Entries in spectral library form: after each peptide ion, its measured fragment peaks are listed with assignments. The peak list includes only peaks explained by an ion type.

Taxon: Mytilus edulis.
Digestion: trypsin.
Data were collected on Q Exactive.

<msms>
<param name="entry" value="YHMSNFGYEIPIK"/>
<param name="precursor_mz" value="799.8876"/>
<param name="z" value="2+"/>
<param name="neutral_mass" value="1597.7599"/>
<mz>110.071 120.080 129.102 130.085 136.075 147.112 183.149 211.143 260.196 269.105 273.133 301.128 357.248 432.168 470.331 718.352 780.308 819.451 820.311 837.328 1080.558 1167.600 1242.529 1298.640</mz>
<intensity>212 145 215 142 212 285 293 165 118 55 256 999 708 240 121 55 50 124 39 109 43 206 108 317</intensity>
<ion>"Imm-H" "Imm-F" "y1-H2O" "y1-NH3" "Imm-Y" "y1" "internal IP-CO" "internal IP" "y2" "internal HM" "a2" "b2" "y3" "b3" "y4" "y12²⁺" "b6" "y7" "b7-NH3" "b7" "y9" "y10" "b10" "y11"</ion>
</msms>
Probability correct: 0.99

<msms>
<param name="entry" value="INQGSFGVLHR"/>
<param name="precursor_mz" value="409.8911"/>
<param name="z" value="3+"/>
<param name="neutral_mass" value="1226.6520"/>
<mz>86.097 87.055 101.071 110.071 112.087 120.081 158.092 175.119 243.108 312.178 338.182 425.261 491.762 492.263 524.332 581.351 728.424 815.452 872.473</mz>
<intensity>999 75 45 159 37 586 60 322 39 83 38 204 38 40 51 195 67 47 108</intensity>
<ion>"Imm-L/I" "Imm-N" "Imm-Q" "Imm-H" "Imm-R-NH3" "Imm-F" "y1-NH3" "y1" "internal NQ" "y2" "b3-H2O" "y3" "y9-H2O²⁺" "y9-H2O²⁺ 13C" "y4" "y5" "y6" "y7" "y8"</ion>
</msms>
Probability correct: 0.99